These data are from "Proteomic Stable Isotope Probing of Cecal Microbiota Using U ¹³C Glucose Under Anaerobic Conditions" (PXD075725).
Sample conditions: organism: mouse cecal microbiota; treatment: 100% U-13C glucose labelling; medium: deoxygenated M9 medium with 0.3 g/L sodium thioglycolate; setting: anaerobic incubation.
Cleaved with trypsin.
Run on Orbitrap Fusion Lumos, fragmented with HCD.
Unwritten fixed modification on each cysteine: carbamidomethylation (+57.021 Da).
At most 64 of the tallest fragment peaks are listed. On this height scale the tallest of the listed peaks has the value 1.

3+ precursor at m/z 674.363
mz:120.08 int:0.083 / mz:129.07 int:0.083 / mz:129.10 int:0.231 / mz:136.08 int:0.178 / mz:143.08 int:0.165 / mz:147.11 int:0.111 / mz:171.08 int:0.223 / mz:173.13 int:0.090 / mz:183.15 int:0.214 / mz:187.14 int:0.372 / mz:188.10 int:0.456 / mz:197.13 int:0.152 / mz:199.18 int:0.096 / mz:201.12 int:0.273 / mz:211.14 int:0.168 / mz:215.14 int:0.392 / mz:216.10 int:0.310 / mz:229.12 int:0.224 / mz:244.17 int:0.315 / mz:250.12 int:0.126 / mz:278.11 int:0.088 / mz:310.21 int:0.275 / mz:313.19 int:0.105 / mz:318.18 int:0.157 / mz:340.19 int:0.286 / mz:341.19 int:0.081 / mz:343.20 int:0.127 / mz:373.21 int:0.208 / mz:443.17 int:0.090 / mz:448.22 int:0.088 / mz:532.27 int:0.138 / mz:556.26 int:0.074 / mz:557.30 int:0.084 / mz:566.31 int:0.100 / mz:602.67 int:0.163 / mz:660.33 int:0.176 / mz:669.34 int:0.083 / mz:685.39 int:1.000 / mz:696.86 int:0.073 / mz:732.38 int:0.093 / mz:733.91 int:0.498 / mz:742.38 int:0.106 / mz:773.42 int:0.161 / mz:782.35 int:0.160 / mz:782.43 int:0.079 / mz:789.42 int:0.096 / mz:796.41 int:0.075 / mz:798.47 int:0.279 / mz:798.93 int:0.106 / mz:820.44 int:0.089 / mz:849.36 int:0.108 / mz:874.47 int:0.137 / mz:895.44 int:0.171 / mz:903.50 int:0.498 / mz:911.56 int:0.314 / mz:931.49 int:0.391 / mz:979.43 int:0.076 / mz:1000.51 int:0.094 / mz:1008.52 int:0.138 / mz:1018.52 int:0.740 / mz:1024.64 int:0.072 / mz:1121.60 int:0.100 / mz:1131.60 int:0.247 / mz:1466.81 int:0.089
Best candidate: NTPIEPGCQIIIPSKPEK, probability 90%
Bond coverage: 8 of 17
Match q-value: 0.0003
Precursor neutral mass: 2020.067 Da
Order taken from the database: N1-T2, P3-E5, P6-Q9, P13-K15, P16-E17
Labelled peaks: 685.39 [y6], 903.50 [y16++], 733.91 [y13++], 188.10 [a2], 911.56 [y8], 216.10 [b2], 340.19 [PIE internal], 798.47 [y7], 129.10 [y1-H2O], 373.21 [y3], 602.67 [y16+++], 343.20 [y6++], 147.11 [y1], 313.19 [PSK internal], 789.42 [y14-H2O++], 443.17 [PGCQ internal], 1466.81 [y13], 669.34 [PGCQII internal], 979.43 [b9-H2O], 556.26 [PGCQI internal], 1024.64 [y9]